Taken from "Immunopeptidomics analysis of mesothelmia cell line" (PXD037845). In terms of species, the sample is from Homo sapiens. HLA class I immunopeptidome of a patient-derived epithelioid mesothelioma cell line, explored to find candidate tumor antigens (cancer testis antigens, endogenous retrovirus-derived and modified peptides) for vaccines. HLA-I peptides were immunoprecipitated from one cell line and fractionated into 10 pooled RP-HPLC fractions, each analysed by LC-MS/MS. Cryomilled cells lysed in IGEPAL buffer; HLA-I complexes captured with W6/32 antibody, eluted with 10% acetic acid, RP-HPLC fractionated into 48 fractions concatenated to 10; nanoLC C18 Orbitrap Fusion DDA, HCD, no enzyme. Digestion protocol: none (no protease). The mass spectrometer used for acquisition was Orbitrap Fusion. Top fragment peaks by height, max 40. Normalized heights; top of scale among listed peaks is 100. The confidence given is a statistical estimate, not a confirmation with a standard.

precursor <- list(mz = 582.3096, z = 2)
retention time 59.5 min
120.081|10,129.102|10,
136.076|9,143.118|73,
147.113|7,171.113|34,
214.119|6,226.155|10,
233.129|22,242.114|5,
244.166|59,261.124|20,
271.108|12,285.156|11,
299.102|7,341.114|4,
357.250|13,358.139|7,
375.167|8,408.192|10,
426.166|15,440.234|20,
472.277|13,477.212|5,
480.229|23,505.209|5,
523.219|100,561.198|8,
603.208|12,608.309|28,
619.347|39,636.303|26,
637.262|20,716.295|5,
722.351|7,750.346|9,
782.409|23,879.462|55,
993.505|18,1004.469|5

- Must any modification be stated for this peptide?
  No reportable modification.

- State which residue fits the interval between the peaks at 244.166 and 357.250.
  A residue mass of 113.084, that of leucine or isoleucine (L/I), matches the observed gap of 113.084.

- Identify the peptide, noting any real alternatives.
  AVNPYFDIPK - high, 99%

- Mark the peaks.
  y1 (147.113), y2 (244.166), y3 (357.250), y4 (472.277), y5 (619.347), y6 (782.409), y7 (879.462), y7 2+ (440.234), y8 (993.505), b2 (171.113), b3 (285.156), y1-H2O (129.102), y2-H2O (226.155), a2 (143.118), int(VN) (214.119), int(PY-CO) (233.129), int(PY) (261.124), int(NPY) (375.167), int(PYF) (408.192), int(YFD) (426.166), int(PYFD) (523.219), int(PYFDI) (636.303), immonium F (120.081), immonium Y (136.076)